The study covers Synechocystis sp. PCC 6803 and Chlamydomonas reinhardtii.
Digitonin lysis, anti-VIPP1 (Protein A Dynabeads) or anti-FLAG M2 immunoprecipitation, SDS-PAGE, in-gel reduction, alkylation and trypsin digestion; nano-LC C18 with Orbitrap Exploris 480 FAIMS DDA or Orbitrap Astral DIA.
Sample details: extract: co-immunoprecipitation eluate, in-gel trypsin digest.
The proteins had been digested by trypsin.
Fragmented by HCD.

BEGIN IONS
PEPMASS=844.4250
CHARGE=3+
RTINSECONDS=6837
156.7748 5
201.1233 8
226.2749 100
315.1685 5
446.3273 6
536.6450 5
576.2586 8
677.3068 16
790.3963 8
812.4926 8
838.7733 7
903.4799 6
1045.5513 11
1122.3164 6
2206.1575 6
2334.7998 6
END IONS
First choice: SINPDEAVAYGAAVQAAILTGEGGEK, probability 90%
Molecular formula: C109H175N29O40
Theoretical neutral mass: 2530.2551 Da
Precursor mass error: -0.8 ppm
Intensity explained: 30%
Backbone bonds with an ion: 7 of 25
Precursor neutral mass: 2530.253 Da
Order not fixed by the main ion series: S1-I2, P4-Q15, G21-K26
Ion assignments:
| m/z | ion |
|---|---|
| 576.2586 | y6 |
| 677.3068 | y7 |
| 790.3963 | y8 |
| 903.4799 | y9 |
| 1045.5513 | y11 |
| 201.1233 | b2 |
| 315.1685 | b3 |